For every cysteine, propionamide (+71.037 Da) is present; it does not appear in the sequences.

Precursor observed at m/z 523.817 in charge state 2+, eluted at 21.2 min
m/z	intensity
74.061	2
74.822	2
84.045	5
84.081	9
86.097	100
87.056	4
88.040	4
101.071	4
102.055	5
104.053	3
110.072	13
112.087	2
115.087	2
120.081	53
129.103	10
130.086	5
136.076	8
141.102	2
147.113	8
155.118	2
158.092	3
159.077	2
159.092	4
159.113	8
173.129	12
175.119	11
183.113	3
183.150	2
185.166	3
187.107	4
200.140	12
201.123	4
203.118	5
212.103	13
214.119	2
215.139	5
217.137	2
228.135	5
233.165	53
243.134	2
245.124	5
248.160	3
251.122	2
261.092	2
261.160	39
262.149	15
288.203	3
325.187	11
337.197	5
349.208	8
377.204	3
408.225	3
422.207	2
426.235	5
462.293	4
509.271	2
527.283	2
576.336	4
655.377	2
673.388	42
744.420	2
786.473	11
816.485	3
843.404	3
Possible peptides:
1) LFIPNITTK, probability 99%
Mods: none; Formula: C50H83N11O13; Matched intensity: 72%; Backbone bonds with an ion: 7 of 8; Protein: Cell adhesion molecule CEACAM8 (CEACAM8, P31997); Observed mass: 1045.619 Da; Order not shown by the fragments: L1-F2
Marked peaks:
147.113 y(1)+ +K
248.160 y(2)+ +T
349.208 y(3)+ +T
462.293 y(4)+ +I
576.336 y(5)+ +N
673.388 y(6)+ +P
337.197 y(6)++
786.473 y(7)+ +I
261.160 b(2)+ +LF
129.103 y(1)-H2O+
130.086 y(1)-NH3+
655.377 y(6)-H2O+
233.165 a(2)+
200.140 internal NI-CO
212.103 internal PN
215.139 internal IT
228.135 internal NI
325.187 internal IPN
426.235 internal PNIT
527.283 internal PNITT
74.061 Imm-T
84.081 Imm-K-NH3
86.097 Imm-L/I
87.056 Imm-N
120.081 Imm-F

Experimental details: Species of origin: Homo sapiens. The sample was digested using trypsin. For these measurements the instrument was Q Exactive and fragmentation was done by HCD.